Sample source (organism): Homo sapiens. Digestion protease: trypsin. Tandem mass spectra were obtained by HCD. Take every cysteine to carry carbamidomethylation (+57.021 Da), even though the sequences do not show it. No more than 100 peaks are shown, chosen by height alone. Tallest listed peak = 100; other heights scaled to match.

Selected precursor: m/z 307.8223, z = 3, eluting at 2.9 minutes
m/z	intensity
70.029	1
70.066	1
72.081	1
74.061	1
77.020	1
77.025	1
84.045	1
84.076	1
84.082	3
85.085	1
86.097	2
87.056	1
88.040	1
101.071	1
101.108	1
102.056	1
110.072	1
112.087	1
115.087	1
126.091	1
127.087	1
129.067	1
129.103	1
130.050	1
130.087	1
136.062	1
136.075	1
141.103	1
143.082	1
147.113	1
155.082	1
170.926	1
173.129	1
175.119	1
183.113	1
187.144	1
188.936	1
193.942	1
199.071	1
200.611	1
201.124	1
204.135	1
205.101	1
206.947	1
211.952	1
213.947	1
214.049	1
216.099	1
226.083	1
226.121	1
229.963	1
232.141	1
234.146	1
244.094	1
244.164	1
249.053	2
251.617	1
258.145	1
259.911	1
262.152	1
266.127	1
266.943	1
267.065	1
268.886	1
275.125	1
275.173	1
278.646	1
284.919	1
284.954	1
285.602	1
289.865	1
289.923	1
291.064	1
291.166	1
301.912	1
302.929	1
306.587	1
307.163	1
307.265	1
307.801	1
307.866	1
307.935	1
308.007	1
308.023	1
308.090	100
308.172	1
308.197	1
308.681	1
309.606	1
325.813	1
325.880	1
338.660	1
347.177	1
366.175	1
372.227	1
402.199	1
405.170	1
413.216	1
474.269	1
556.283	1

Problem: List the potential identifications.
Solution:
* DLHHQGSK - 0.95

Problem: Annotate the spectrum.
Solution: y1 = 147.113, y1²⁺ = 74.061, y2 = 234.146, y3 = 291.166, y5 = 556.283, y5²⁺ = 278.646, y6²⁺ = 347.177, b3 = 366.175, y1-H2O = 129.103, y1-NH3 = 130.087, y4-NH3 = 402.199, y6-NH3²⁺ = 338.660, a1 = 88.040, a2 = 201.124, imm(Q-NH3) = 84.045, imm(K-NH3) = 84.082, imm(L/I) = 86.097, imm(Q) = 101.071, imm(K) = 101.108, imm(H) = 110.072, imm(K-NH3)+i = 85.085

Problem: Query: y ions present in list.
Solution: y1, y2, y3, y5 and y6.